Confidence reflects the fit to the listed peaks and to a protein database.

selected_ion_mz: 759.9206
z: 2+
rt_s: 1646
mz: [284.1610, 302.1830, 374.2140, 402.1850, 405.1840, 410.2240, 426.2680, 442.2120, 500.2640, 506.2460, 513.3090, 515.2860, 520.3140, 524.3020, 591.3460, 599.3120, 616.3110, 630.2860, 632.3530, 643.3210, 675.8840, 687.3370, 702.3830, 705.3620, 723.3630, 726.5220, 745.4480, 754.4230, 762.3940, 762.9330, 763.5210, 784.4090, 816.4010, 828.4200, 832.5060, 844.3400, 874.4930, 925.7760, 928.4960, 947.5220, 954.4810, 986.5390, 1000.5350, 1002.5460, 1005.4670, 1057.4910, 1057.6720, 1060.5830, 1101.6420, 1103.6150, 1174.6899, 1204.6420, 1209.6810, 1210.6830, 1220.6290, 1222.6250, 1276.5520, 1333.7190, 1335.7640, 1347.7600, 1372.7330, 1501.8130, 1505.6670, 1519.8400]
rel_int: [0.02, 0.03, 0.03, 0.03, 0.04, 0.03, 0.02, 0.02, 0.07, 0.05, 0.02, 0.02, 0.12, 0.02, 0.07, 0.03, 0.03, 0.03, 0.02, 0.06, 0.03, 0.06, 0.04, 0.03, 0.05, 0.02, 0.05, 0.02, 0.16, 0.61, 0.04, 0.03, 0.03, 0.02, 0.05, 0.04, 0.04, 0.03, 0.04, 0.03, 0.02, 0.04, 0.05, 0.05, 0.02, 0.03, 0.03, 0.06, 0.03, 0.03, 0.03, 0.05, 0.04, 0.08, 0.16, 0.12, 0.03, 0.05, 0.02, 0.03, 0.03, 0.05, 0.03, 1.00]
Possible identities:
1) K(+57.02)IC(+57.02)LDLQAPLYK	0.50
2) (+57.02)-KIC(+57.02)LDLQAPLYK	0.40
Protein match: Platelet factor 4 (PF4, P02776) | Location: 81-92
Annotation, assuming the first: b3-NH3 (442.2120), b8++ (500.2640), y4 (520.3140), y5 (591.3460), b5 (687.3370), y6-NH3 (702.3830), y7 (832.5060), b7 (928.4960), y8 (947.5220), y9 (1060.5830), b10 (1209.6810), y10 (1220.6290), y11 (1333.7190), b11 (1372.7330)

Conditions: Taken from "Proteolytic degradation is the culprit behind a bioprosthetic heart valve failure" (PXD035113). Sample species: Homo sapiens. Protein digestion was performed with trypsin. Data were collected on maXis.